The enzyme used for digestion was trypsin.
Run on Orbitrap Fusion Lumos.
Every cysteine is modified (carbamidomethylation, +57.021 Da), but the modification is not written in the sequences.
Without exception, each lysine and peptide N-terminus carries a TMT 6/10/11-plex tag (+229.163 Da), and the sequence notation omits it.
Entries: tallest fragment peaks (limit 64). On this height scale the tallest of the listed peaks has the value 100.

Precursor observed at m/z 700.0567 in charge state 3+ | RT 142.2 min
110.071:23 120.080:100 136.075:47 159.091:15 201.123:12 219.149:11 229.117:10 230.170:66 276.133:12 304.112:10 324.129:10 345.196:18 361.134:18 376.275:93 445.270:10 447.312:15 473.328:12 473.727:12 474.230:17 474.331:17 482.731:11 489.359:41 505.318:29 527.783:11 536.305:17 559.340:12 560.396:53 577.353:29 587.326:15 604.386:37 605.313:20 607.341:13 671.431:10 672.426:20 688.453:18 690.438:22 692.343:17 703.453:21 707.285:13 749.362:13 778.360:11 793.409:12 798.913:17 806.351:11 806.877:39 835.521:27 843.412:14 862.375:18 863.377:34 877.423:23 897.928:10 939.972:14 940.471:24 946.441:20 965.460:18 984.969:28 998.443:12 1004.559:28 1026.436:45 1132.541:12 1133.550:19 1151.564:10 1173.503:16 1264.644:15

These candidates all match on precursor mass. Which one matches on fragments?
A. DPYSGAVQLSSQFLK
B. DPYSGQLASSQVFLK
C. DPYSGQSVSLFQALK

Option C: DPYSGQSVSLFQALK.

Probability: 99%
What each peak is: 120.08 F immonium, 136.08 Y immonium, 230.17 cleaved tag, 345.20 b1, 376.28 y1, 489.36 y2, 559.34 y8-NH3 2+, 560.40 y3, 605.31 b3, 671.43 y4-NH3, 688.45 y4, 692.34 b4, 749.36 b5, 835.52 y5, 877.42 b6, 946.44 b7-H2O, 1132.54 b9-H2O